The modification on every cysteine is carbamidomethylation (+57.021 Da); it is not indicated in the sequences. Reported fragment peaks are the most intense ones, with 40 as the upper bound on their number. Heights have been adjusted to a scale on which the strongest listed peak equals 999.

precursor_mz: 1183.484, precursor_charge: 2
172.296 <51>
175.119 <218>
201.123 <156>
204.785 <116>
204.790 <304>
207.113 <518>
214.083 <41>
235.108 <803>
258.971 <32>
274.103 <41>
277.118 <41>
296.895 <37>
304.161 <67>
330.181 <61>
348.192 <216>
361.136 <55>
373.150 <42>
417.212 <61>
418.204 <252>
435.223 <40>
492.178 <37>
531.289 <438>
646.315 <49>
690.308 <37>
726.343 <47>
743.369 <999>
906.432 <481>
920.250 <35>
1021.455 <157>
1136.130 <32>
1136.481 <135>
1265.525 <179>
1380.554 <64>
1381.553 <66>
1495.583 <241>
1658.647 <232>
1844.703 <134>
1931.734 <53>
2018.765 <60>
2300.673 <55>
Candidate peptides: no reliable match

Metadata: The protease here was trypsin. Acquisition was done on Q Exactive.